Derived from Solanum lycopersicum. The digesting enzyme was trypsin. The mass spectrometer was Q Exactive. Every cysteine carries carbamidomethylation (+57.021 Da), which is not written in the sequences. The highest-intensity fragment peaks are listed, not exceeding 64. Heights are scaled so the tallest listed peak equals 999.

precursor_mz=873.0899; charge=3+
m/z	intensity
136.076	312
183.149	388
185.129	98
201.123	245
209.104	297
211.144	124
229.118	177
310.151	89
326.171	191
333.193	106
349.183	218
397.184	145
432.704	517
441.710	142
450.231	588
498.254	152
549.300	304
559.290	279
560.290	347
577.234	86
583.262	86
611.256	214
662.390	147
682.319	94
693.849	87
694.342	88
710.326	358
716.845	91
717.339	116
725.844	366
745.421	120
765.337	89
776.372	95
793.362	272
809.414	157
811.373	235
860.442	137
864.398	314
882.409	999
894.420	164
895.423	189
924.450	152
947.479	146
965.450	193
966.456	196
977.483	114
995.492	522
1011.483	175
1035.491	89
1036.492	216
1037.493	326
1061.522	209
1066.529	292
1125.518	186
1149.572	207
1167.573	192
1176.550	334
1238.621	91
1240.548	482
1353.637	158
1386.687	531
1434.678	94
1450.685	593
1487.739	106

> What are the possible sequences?
1) AHTDWVTAIATPIDNSDM[+15.9949]IVTSSR (99%)

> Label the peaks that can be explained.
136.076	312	?
183.149	388	int PI-CO
185.129	98	int AI
201.123	245	int VT
209.104	297	b2
211.144	124	int PI
229.118	177	int ID
310.151	89	b3
326.171	191	int PID
333.193	106	?
349.183	218	y3
397.184	145	b7-H2O++
432.704	517	b8-H2O++
441.710	142	b8++
450.231	588	y4
498.254	152	b9++
549.300	304	y5
559.290	279	?
560.290	347	?
577.234	86	?
583.262	86	a5
611.256	214	b5
662.390	147	y6
682.319	94	?
693.849	87	y13-CH4SO++
694.342	88	?
710.326	358	b6
716.845	91	y13-H2O++
717.339	116	y13-NH3++
725.844	366	y13++
745.421	120	y7-CH4SO
765.337	89	?
776.372	95	y14++
793.362	272	b7-H2O
809.414	157	y7
811.373	235	b7
860.442	137	?
864.398	314	b8-H2O
882.409	999	b8
894.420	164	?
895.423	189	y17-NH3++
924.450	152	y8
947.479	146	y9-CH4SO
965.450	193	?
966.456	196	?
977.483	114	b9-H2O
995.492	522	b9
1011.483	175	y9
1035.491	89	?
1036.492	216	?
1037.493	326	?
1061.522	209	y10-CH4SO
1066.529	292	b10
1125.518	186	y10
1149.572	207	b11-H2O
1167.573	192	b11
1176.550	334	y11-CH4SO
1238.621	91	?
1240.548	482	y11
1353.637	158	y12
1386.687	531	y13-CH4SO
1434.678	94	?
1450.685	593	y13
1487.739	106	y14-CH4SO

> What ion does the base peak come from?
m/z: 882.409 | Ion: b8 | Description: the first 8 residues (AHTDWVTA), charge 1+

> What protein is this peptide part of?
mitogen-activated protein kinase (A0A3Q7GX91), residues 963 to 986; the same sequence is also encoded elsewhere (other genes: 4).